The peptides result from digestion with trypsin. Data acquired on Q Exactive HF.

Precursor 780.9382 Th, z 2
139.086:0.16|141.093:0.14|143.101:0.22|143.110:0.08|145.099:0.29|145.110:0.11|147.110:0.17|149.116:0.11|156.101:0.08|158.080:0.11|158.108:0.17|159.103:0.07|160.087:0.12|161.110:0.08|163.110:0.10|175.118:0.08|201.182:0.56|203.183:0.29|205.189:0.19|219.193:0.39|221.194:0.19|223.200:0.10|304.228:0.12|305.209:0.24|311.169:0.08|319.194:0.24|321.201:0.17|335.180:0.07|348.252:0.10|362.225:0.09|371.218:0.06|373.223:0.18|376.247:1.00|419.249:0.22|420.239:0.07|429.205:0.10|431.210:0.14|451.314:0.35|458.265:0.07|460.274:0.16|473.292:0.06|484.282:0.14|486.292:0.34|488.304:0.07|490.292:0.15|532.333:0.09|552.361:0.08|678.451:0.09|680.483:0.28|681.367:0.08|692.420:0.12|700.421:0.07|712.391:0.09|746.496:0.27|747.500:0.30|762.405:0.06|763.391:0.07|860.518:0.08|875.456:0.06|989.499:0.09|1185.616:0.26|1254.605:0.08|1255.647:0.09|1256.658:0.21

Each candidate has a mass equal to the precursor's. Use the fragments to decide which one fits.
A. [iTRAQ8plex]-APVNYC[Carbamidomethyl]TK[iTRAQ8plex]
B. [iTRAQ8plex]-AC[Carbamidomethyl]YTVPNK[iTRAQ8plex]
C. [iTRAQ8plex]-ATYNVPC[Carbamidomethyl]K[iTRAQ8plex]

[iTRAQ8plex]-APVNYC[Carbamidomethyl]TK[iTRAQ8plex], labeled A.

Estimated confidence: confident, 99%
Peak identities:
| m/z | ion |
|---|---|
| 305.209 | cleaved tag |
| 348.252 | a1 |
| 376.247 | b1 |
| 451.314 | y1 |
| 552.361 | y2 |
| 712.391 | y3 |
| 875.456 | y4 |
| 989.499 | y5 |
| 1185.616 | y7 |